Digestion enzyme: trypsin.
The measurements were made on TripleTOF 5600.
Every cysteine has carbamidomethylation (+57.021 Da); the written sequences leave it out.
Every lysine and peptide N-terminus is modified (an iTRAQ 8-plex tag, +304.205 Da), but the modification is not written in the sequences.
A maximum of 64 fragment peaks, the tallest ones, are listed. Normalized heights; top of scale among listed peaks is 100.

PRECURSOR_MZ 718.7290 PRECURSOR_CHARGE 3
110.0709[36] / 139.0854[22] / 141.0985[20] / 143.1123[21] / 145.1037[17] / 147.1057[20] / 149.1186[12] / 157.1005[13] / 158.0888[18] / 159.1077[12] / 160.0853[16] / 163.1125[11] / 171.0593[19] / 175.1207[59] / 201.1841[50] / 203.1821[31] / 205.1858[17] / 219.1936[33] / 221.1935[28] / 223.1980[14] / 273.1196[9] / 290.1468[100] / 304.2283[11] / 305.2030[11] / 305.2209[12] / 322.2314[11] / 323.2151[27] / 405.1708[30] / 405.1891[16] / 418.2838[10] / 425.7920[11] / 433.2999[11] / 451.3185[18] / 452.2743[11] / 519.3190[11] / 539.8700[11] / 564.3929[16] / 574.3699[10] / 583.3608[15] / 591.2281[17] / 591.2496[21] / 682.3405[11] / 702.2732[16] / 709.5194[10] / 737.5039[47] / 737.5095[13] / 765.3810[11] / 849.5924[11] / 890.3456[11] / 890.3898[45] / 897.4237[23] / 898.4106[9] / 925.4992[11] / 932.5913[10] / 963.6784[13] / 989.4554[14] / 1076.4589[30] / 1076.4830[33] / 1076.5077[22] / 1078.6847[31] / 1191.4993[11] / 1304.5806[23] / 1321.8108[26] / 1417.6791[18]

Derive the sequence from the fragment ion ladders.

The precursor m/z of 718.7290 at charge 3+ translates to a neutral mass of 2153.165 Da.

y series, read from the C-terminus, beginning at water plus a proton (19.018):
y1 175.1207: +156.1029 = R
y2 290.1468: +115.0261 = D
y3 405.1708: +115.0240 = D
y5 591.2281: +186.0573 = possibly A + D, or E + G
y(n) 890.3898: +299.1617 = possibly L/I + W
y(n) 989.4554: +99.0656 = V
y(n) 1076.4830: +87.0276 = S
y(n) 1191.4993: +115.0163 = D
y(n) 1304.5806: +113.0813 = L/I
y(n) 1417.6791: +113.0985 = L/I
Beyond the last y ion, up to the whole peptide (MH+): 736.49 = K(+304.21) with the terminal +304.21

The b ions, taken from the N-terminus, build up from a proton (1.007):
b1 737.5095: +736.5022 = K(+304.21) with the terminal +304.21
b3 963.6784: +226.1689 = possibly L/I + L/I
b(n) 1321.8108: +358.1324 = a stretch of undetermined residues

Between the cleavages of b 1321.8108 and y 890.3898, by the precursor mass: 57.02 = G
Between the cleavages of b 1321.8108 and y 591.2281, by the precursor mass: 242.14 = possibly E + L/I

From these steps alone: KLLDSVG{242.14}{186.0573}DDR. L = Leu or Ile.

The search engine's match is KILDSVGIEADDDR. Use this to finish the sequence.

242.14 = IE (calculated 242.127)
186.0573 = AD (calculated 186.064)
Calculated mass 2153.179 Da; observed 2153.165 Da.

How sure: 99%
Peak identities:
- y2, 290.15
- y1, 175.12
- y8, 890.39
- y10, 1076.48
- y3, 405.17
- b7, 1321.81
- y12, 1304.58
- y13, 1417.68
- y5, 591.23
- y6-H2O, 702.27
- y9, 989.46
- b1, 737.51
- b3, 963.68
- y11, 1191.50
- b5-H2O++, 574.37
- a1, 709.52
- y2-NH3, 273.12